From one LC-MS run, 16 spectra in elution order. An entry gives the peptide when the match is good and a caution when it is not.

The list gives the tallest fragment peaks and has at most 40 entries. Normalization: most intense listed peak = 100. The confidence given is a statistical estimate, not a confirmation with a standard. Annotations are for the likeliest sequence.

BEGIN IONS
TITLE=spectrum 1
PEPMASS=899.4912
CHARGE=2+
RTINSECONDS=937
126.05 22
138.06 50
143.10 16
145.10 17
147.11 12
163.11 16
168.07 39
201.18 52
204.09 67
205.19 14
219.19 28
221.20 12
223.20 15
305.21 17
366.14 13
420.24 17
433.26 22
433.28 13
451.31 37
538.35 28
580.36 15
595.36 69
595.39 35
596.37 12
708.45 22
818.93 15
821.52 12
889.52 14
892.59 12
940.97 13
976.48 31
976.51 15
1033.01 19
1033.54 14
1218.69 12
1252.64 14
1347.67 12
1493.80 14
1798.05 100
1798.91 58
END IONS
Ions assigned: 451.31: y1 +K[iTRAQ8plex] | 580.36: y2 +E | 1252.64: y8 | 889.52: b5 | 1347.67: b9
Peptide call: [iTRAQ8plex]-QLTLEEAEEK[iTRAQ8plex] - 85%
Molecular formula: C64[13C]14H132N18[15N]2O27; Mass error: -16.8 ppm; Backbone bonds with an ion: 4 of 9

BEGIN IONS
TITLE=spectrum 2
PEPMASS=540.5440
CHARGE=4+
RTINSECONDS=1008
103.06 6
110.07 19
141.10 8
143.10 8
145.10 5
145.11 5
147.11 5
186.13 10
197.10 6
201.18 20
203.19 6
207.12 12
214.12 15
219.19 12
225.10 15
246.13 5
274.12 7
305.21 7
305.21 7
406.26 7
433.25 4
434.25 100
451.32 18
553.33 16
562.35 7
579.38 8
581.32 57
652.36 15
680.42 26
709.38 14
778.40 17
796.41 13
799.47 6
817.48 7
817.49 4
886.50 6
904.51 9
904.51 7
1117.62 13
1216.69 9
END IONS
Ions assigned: 451.32: y1 +K[iTRAQ8plex] | 579.38: y2 +Q | 680.42: y3 +T | 817.48: y4 +H | 904.51: y5 +S | 1117.62: y7 +NV | 1216.69: y8 +V | 434.25: b1 +[iTRAQ8plex]-E | 581.32: b2 +F | 652.36: b3 +A | 709.38: b4 +G | 796.41: b5 +S | 562.35: y2-NH3 | 799.47: y4-H2O | 886.50: y5-H2O | 778.40: b5-H2O | 406.26: a1 | 553.33: a2 | 110.07: immonium H | 305.21: cleaved tag
Peptide call: [iTRAQ8plex]-EFAGSFVNVSHTQK[iTRAQ8plex] - 99%
Molecular formula: C83[13C]14H151N25[15N]2O28; Mass error: -7.6 ppm; Backbone bonds with an ion: 12 of 13

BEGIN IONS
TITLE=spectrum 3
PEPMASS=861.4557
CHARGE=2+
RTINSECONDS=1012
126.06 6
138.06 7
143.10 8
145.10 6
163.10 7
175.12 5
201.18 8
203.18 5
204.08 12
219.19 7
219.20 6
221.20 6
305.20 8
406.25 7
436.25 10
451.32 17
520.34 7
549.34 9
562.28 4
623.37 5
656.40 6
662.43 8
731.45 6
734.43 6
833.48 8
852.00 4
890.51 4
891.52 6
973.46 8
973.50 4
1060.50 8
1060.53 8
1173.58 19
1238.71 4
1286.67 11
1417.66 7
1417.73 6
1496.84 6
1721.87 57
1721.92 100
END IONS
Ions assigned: 562.28: y6 | 973.46: y10 | 1060.50: y11 +S | 1173.58: y12 +L | 1286.67: y13 +L | 436.25: b1 +[iTRAQ8plex]-M | 549.34: b2 +L | 662.43: b3 +L | 731.45: b4-H2O | 1721.92: parent
Peptide call: [iTRAQ8plex]-MLLSPNEAASAGTR - 90%
Molecular formula: C65[13C]7H124N21[15N]O24S; Mass error: -6.7 ppm; Backbone bonds with an ion: 5 of 13

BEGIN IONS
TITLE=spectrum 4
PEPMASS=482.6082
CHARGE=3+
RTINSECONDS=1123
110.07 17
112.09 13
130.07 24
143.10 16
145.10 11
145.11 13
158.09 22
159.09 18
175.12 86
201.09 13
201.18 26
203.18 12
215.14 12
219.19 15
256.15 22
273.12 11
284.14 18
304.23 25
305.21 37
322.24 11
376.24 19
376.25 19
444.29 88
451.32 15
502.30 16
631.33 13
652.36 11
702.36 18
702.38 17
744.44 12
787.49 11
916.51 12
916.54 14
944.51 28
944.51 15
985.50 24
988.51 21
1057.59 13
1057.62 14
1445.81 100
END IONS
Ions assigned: 175.12: y1 +R | 502.30: y4 +LVD | 631.33: y5 +E | 702.38: y6 +A | 985.50: y8 +PW | 744.44: b3 +[iTRAQ8plex]-RPW | 944.51: b5 +AE | 1057.62: b6 +L | 158.09: y1-NH3 | 273.12: y2-NH3 | 1445.81: parent | 112.09: immonium R-NH3 | 159.09: immonium W | 305.21: cleaved tag
Peptide call: [iTRAQ8plex]-RPWAELVDR - 99%
Molecular formula: C58[13C]7H104N19[15N]O17; Mass error: -4.5 ppm; Backbone bonds with an ion: 6 of 8

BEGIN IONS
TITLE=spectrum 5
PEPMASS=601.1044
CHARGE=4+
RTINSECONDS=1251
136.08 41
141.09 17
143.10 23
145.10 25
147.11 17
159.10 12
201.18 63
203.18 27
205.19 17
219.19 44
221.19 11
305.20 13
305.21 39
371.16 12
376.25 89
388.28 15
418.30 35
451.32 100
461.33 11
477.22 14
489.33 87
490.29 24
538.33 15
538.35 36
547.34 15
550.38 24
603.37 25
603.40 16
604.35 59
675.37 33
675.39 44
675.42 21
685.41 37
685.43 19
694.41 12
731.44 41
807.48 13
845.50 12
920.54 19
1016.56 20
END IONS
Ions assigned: 451.32: y1 +K[iTRAQ8plex] | 550.38: y2 +V | 920.54: y6 | 807.48: y10++ | 418.30: b1 +[iTRAQ8plex]-I | 547.34: b2 +E | 604.35: b3 +G | 675.39: b4 +A | 845.50: b6 +IG | 371.16: int. PSAD
Peptide call: [iTRAQ8plex]-IEGAIGFGK[iTRAQ8plex]PSADVK[iTRAQ8plex] - 99%
Molecular formula: C88[13C]21H181N26[15N]3O30; Mass error: -10.8 ppm; Backbone bonds with an ion: 9 of 14

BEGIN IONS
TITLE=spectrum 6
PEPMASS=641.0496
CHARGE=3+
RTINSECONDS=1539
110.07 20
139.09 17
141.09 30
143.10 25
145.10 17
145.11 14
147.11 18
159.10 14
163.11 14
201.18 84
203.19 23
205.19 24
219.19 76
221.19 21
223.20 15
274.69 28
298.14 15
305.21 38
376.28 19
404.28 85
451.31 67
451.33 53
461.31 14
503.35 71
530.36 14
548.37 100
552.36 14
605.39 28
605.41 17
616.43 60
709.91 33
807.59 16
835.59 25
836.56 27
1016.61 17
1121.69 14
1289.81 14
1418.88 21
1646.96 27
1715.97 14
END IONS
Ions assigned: 451.31: y1 +K[iTRAQ8plex] | 548.37: y2 +P | 274.69: y2++ | 709.91: y11++ | 404.28: b1 +[iTRAQ8plex]-V | 503.35: b2 +V | 616.43: b3 +I | 1016.61: b7 | 530.36: y2-H2O | 376.28: a1
Peptide call: [iTRAQ8plex]-VVILTDAATGQPK[iTRAQ8plex] - 98%
Molecular formula: C72[13C]14H149N21[15N]2O25; Mass error: -12.3 ppm; Backbone bonds with an ion: 6 of 12

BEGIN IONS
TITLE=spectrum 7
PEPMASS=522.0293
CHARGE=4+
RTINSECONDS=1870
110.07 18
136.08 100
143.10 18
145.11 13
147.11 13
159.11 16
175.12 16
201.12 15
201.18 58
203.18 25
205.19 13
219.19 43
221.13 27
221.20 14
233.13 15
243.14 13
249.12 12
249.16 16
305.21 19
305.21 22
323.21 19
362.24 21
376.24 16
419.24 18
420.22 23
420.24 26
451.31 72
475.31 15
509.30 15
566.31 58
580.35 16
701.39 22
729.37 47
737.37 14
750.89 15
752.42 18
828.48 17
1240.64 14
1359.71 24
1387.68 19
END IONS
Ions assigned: 451.31: y1 +K[iTRAQ8plex] | 752.42: y4 +DDA | 362.24: b1 +[iTRAQ8plex]-G | 509.30: b2 +F | 1240.64: y9-NH3 | 136.08: immonium Y | 305.21: cleaved tag
Peptide call: [iTRAQ8plex]-GFGYVTFASVDDAK[iTRAQ8plex] - 90%
Molecular formula: C82[13C]14H145N21[15N]2O28; Mass error: -7.6 ppm; Backbone bonds with an ion: 4 of 13

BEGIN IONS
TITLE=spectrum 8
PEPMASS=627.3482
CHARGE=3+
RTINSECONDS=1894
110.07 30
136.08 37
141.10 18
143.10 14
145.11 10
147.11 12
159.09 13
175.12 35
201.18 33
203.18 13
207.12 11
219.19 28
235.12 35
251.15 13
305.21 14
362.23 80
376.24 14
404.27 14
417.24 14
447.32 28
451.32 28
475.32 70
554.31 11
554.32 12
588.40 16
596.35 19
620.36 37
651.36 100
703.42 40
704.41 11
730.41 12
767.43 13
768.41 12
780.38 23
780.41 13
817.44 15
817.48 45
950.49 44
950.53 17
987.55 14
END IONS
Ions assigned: 175.12: y1 +R | 417.24: y3 +LE | 554.31: y4 +H | 651.36: y5 +P | 780.41: y6 +E | 950.49: y8 +GI | 362.23: b1 +[iTRAQ8plex]-G | 475.32: b2 +I | 588.40: b3 +L | 703.42: b4 +D | 817.48: b5 +N | 447.32: a2 | 207.12: int. PH-CO | 235.12: int. PH | 251.15: int. HL | 110.07: immonium H | 305.21: cleaved tag
Peptide call: [iTRAQ8plex]-GILDNLGIEPHLER - 99%
Molecular formula: C76[13C]7H138N23[15N]O25; Mass error: -12.9 ppm; Backbone bonds with an ion: 11 of 13; Protein match: Peptidase S49 domain-containing protein (Ahy_A01g000265, A0A445EJV1)

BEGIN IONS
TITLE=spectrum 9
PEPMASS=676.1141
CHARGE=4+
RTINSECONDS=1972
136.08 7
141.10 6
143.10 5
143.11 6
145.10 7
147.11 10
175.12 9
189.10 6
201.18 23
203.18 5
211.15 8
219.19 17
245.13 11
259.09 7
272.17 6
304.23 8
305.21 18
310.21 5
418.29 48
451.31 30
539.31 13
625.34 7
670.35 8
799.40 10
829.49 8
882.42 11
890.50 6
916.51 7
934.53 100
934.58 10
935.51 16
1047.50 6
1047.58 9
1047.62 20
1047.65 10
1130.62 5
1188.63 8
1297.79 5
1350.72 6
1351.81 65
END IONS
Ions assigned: 451.31: y1 +K[iTRAQ8plex] | 539.31: b2 +[iTRAQ8plex]-SF | 670.35: b3 +M | 799.40: b4 +E | 1047.50: b6 +TF | 882.42: b5-H2O | 305.21: cleaved tag
Peptide call: [iTRAQ8plex]-SFMETFQEVAESQK[iTRAQ8plex]K[iTRAQ8plex] - 90%
Molecular formula: C99[13C]21H193N28[15N]3O36S; Mass error: -10.6 ppm; Backbone bonds with an ion: 5 of 14

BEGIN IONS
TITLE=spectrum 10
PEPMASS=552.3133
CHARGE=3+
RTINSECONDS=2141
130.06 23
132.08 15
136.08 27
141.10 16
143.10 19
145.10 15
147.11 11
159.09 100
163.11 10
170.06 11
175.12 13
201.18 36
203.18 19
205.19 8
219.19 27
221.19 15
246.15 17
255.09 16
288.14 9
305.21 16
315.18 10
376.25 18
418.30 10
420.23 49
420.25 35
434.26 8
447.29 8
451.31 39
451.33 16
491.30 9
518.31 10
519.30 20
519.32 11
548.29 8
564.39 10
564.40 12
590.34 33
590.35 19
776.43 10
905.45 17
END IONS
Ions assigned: 451.31: y1 +K[iTRAQ8plex] | 564.40: y2 +L | 420.23: b1 +[iTRAQ8plex]-D | 519.30: b2 +V | 590.34: b3 +A | 905.45: b5 +WE | 491.30: a2 | 159.09: immonium W | 305.21: cleaved tag
Peptide call: [iTRAQ8plex]-DVAWEWLK[iTRAQ8plex] - 99%
Molecular formula: C65[13C]14H119N17[15N]2O19; Mass error: -9.6 ppm; Backbone bonds with an ion: 6 of 7

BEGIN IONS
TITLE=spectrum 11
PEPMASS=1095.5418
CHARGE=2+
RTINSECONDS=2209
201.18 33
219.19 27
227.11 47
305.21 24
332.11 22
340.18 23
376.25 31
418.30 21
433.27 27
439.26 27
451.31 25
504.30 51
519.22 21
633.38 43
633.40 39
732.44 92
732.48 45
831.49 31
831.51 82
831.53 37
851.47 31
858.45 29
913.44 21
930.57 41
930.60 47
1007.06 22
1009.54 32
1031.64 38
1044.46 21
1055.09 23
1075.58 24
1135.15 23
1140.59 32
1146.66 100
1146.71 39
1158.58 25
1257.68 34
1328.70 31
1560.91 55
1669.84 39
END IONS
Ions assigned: 1044.46: y9 | 376.25: b1 +[iTRAQ8plex]-A | 633.38: b4 +SGL | 831.53: b6 +VV | 930.60: b7 +V | 1031.64: b8 +T | 1146.66: b9 +D | 519.22: int. PSYGN | 305.21: cleaved tag
Peptide call: [iTRAQ8plex]-ASGLVVVTDPSYGNC[Carbamidomethyl]IYA - 90%
Molecular formula: C90[13C]7H152N23[15N]O31S; Mass error: -13.3 ppm; Backbone bonds with an ion: 6 of 17; Protein match: X8 domain-containing protein (Ahy_A07g037030, A0A445CHM5)

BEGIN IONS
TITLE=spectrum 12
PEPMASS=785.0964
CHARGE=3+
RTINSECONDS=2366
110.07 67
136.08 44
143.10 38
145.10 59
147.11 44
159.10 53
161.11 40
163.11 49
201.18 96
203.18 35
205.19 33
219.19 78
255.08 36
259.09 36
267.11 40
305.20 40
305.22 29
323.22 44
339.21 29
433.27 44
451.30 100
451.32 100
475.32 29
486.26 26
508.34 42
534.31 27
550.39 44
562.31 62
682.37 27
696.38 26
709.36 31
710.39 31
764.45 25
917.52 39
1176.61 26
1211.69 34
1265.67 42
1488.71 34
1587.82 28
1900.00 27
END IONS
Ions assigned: 451.32: y1 +K[iTRAQ8plex] | 550.39: y2 +V | 917.52: y5 +THE | 433.27: b1 +[iTRAQ8plex]-Q | 562.31: b2 +E | 709.36: b3 +F | 1176.61: b7 | 534.31: a2 | 110.07: immonium H
Peptide call: [iTRAQ8plex]-QEFPLQELFTHEVK[iTRAQ8plex] - 90%
Molecular formula: C95[13C]14H169N25[15N]2O30; Mass error: -11.3 ppm; Backbone bonds with an ion: 7 of 13; Protein match: Enoyl reductase (ER) domain-containing protein (Ahy_B03g067565, A0A445A786)

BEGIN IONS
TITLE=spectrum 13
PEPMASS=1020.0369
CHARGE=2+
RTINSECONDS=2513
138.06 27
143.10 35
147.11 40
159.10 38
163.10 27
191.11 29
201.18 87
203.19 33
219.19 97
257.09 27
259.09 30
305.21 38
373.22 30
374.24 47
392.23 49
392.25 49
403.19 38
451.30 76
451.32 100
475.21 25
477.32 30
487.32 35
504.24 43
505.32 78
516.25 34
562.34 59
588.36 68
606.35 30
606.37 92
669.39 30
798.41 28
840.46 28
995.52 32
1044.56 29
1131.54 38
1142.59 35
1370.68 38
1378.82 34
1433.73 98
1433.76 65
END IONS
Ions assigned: 451.32: y1 +K[iTRAQ8plex] | 669.39: y3 +SM | 1044.56: y6 +FVE | 1433.73: y9 +PYE | 392.25: b1 +[iTRAQ8plex]-S | 505.32: b2 +L | 606.37: b3 +T | 995.52: b6 +PYE | 1142.59: b7 +F | 1370.68: b9 +VE | 487.32: b2-H2O | 588.36: b3-H2O | 477.32: a2 | 305.21: cleaved tag
Peptide call: [iTRAQ8plex]-SLTPYEFVESMK[iTRAQ8plex] - 99%
Molecular formula: C79[13C]14H147N19[15N]2O27S; Mass error: -15.4 ppm; Backbone bonds with an ion: 7 of 11

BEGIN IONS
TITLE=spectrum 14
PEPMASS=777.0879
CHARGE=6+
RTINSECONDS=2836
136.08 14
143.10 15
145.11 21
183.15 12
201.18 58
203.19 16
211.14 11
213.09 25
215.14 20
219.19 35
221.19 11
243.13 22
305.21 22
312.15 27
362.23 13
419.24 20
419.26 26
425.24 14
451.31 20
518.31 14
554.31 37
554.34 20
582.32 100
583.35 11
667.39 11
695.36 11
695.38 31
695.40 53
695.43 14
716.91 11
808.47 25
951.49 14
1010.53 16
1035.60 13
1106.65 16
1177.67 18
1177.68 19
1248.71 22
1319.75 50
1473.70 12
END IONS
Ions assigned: 451.31: y1 +K[iTRAQ8plex] | 1035.60: y6 | 518.31: y6++ | 1106.65: y7 +A | 1177.68: y8 +A | 1248.71: y9 +A | 1319.75: y10 +A | 716.91: y11++ +I | 362.23: b1 +[iTRAQ8plex]-G | 419.26: b2 +G | 582.32: b3 +Y | 695.40: b4 +I | 808.47: b5 +I | 1010.53: b7 +SD | 951.49: b13++ | 554.31: a3 | 213.09: int. PD | 312.15: int. PDV | 425.24: int. PDVI | 136.08: immonium Y | 305.21: cleaved tag
Peptide call: [iTRAQ8plex]-GGYIISDNSSGNK[iTRAQ8plex]PDVILIGTGSELEIAAAAGEEIRK[iTRAQ8plex] - 45%; alternatively [iTRAQ8plex]-GGYIISDNSSGNK[iTRAQ8plex]PDVILIGTGSELEIAAAAGEELRK[iTRAQ8plex] - 45%
The I/L forms fit the peaks equally well.

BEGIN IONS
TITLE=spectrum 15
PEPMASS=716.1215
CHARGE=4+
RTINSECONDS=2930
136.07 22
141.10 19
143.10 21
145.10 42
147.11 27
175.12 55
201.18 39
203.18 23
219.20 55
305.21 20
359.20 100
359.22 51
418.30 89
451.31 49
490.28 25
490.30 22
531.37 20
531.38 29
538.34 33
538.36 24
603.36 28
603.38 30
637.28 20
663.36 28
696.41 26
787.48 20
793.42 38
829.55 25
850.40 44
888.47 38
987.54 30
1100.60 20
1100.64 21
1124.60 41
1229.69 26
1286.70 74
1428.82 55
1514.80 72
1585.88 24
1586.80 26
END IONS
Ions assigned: 175.12: y1 +R | 359.20: y3 +PS | 637.28: y5 +YD | 850.40: y8 +GGV | 663.36: b3 +[iTRAQ8plex]-SRD | 888.47: b5 +PQ | 987.54: b6 +V | 1100.64: b7 +L | 1229.69: b8 +E | 1286.70: b9 +G | 1514.80: b11 +LD | 1585.88: b12 +A | 793.42: b12++ | 136.07: immonium Y | 305.21: cleaved tag
Peptide call: [iTRAQ8plex]-SRDPQVLEGLDAVLDVGGVYDPSR - 90%
Molecular formula: C117[13C]7H201N34[15N]O42; Mass error: -10.6 ppm; Backbone bonds with an ion: 12 of 23

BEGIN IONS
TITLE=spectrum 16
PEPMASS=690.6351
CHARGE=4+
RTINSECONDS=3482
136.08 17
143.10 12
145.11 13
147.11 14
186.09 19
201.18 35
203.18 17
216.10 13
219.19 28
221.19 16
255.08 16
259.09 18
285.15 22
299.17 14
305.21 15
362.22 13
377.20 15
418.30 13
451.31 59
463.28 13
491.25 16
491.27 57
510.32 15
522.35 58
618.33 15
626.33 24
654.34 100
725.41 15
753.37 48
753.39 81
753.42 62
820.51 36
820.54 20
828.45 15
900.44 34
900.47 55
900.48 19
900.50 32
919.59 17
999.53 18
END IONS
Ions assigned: 451.31: y1 +K[iTRAQ8plex] | 522.35: y2 +A | 820.51: y5 +GQL | 919.59: y6 +V | 491.27: b2 +[iTRAQ8plex]-GE | 654.34: b3 +Y | 753.42: b4 +V | 900.48: b5 +F | 999.53: b6 +V | 463.28: a2 | 626.33: a3 | 725.41: a4 | 186.09: int. GQ | 299.17: int. GQL | 136.08: immonium Y
Peptide call: [iTRAQ8plex]-GEYVFVSAASGAVGQLVGQLAK[iTRAQ8plex] - 90%
Molecular formula: C111[13C]14H203N31[15N]2O36; Mass error: -13.2 ppm; Backbone bonds with an ion: 9 of 21; Protein match: Enoyl reductase (ER) domain-containing protein (Ahy_A04g017086, A0A445D9V6)

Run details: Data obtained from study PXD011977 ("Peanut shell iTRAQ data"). The specimen is from Arachis hypogaea. Conditions of this sample: run type: fraction series; material: shell; extract: high-pH reversed-phase peptide fraction; itraq channels: mixed treatment conditions. The enzyme used for digestion was trypsin. Analysis was carried out on TripleTOF 5600.